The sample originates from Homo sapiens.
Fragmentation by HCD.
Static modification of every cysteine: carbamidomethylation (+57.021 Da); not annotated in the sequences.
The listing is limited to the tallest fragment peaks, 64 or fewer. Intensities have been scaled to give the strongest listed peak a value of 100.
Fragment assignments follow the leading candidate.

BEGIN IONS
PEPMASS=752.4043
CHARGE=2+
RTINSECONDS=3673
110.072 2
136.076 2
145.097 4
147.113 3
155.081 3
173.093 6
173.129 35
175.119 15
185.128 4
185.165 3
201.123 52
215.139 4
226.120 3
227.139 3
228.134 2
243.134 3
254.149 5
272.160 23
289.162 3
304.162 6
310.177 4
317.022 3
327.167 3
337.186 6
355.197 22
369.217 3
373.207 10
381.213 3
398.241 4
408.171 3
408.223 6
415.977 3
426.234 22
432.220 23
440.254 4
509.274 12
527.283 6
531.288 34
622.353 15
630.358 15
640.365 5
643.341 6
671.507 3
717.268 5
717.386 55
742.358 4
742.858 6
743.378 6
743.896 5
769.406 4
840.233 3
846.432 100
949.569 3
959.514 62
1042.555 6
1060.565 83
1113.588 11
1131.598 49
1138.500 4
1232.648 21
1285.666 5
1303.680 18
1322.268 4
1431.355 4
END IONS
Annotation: [(175.119, "y(1) +R"), (304.162, "y(2) +E"), (432.220, "y(3) +Q"), (531.288, "y(4) +V"), (630.358, "y(5) +V"), (717.386, "y(6) +S"), (846.432, "y(7) +E"), (959.514, "y(8) +L"), (1060.565, "y(9) +T"), (1131.598, "y(10) +A"), (1232.648, "y(11) +T"), (1303.680, "y(12) +A"), (201.123, "b(2) +SL"), (272.160, "b(3) +A"), (373.207, "b(4) +T"), (1042.555, "y(9)-H2O"), (1113.588, "y(10)-H2O"), (1285.666, "y(12)-H2O"), (643.341, "y(12)-H2O²⁺"), (254.149, "b(3)-H2O"), (355.197, "b(4)-H2O"), (426.234, "b(5)-H2O"), (527.283, "b(6)-H2O"), (640.365, "b(7)-H2O"), (769.406, "b(8)-H2O"), (173.129, "a(2)"), (743.896, "precursor-NH3²⁺"), (145.097, "int(AT-CO)"), (155.081, "int(AT-H2O)"), (173.093, "int(AT)"), (185.128, "int(LA)"), (215.139, "int(TL)"), (228.134, "int(VQ)"), (243.134, "int(LE)")]
Candidates:
1. SLATATLESVVQER: 99%
Modified residues: none
Chemical formula: C63H110N18O24
Share of listed intensity explained: 85%
Backbone bonds with an ion: 12 of 13
From protein: DNA-directed RNA polymerase III subunit RPC3 (POLR3C, Q9BUI4)
Protein positions: 344-357
Species: Homo sapiens